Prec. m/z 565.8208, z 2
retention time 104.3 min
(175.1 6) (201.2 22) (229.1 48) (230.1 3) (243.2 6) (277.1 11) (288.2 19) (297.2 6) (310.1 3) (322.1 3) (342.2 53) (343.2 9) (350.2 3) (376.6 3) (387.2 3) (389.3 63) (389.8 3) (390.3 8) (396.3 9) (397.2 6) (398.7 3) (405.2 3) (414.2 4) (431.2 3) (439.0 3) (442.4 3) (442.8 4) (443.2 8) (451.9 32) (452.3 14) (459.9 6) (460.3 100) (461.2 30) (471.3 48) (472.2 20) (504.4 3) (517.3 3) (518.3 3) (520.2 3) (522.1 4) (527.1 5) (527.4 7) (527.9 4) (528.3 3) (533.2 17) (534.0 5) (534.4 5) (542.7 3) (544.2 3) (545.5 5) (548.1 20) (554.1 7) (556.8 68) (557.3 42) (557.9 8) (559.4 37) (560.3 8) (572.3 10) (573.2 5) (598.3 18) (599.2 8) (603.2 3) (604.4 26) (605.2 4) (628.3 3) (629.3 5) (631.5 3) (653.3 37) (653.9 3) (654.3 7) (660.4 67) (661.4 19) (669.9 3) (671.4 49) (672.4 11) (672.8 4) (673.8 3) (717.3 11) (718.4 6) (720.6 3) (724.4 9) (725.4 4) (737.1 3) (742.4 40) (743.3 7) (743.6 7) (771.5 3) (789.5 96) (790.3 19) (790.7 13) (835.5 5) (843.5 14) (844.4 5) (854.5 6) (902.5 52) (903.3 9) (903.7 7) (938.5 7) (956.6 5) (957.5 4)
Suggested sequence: DLLETVATLR (prob. 99%)
Mods: none; Calculated mass: 1129.6343 Da; Matched intensity: 67%; Protein match: sphinganine-1-phosphate aldolase (AB1Y20_008105, A0AB34ISR1); Residues: 496-505
Ion assignments:
mz,ion
175.1,y1
201.2,a2
229.1,b2
288.2,y2
342.2,b3
389.3,y3
443.2,a4 or y4-NH3
451.9,y8++
460.3,y4
461.2,y4 13C
471.3,b4
472.2,b4 13C
556.8,p-H2O++
559.4,y5
560.3,y5 13C
572.3,b5
573.2,b5 13C
660.4,y6
661.4,y6 13C
671.4,b6
672.4,b6 13C
724.4,b7-H2O
725.4,b7-H2O 13C
742.4,b7
743.3,b7 13C
771.5,y7-H2O
789.5,y7
843.5,b8
844.4,b8 13C
902.5,y8
938.5,b9-H2O
956.6,b9
957.5,b9 13C

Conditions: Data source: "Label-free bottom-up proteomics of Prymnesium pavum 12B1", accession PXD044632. Species of origin: Prymnesium parvum. Recorded for this sample: strain: 12B1; material: lyophilized cell pellet; extract: tryptic peptides (urea/SDS lysate). The sample was digested using trypsin. Instrument: Orbitrap Fusion (fragmentation by CID). MS2 resolution: low (0.5 m/z tolerance).